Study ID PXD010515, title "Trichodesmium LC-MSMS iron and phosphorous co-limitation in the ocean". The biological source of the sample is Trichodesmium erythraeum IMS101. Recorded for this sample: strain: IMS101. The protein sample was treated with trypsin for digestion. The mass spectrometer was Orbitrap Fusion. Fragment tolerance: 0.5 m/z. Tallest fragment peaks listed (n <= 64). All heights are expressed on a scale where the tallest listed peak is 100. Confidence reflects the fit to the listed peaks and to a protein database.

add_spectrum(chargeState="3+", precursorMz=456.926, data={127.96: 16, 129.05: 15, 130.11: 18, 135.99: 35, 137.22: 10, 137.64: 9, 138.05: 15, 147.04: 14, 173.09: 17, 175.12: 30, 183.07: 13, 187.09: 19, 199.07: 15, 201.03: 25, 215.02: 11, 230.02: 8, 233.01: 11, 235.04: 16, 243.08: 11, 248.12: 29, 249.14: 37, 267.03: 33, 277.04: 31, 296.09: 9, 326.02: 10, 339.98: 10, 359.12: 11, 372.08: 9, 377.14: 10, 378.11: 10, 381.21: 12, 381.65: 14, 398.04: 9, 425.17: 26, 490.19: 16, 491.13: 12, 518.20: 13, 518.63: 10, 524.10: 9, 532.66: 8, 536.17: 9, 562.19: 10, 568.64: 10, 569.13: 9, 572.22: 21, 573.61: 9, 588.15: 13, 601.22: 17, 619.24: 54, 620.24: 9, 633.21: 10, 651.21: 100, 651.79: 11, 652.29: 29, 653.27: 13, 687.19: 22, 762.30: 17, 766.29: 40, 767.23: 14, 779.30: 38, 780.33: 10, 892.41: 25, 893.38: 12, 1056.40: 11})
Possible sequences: {"VTLYIQPELHR": 0.99}
Theoretical neutral mass: 1367.7561 Da
Share of listed intensity explained: 34%
Backbone bonds with an ion: 6 of 10
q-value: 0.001
Source protein: Uncharacterized protein (Tery_1048, Q117A4)
Neutral mass: 1367.756 Da
Fragment matches: 175.12: y(1)+, 425.17: y(3)+, 651.21: y(5)+, 326.02: y(5)++, 779.30: y(6)+, 892.41: y(7)+, 201.03: b(2)+, 536.17: y(4)-H2O+, 762.30: y(6)-NH3+, 183.07: b(2)-H2O+, 572.22: b(5)-H2O+, 173.09: a(2)+, 296.09: b(3)-H2O+ or b(5)++, 135.99: immonium Y, 780.33: y(6)+ 13C, 893.38: y(7)+ 13C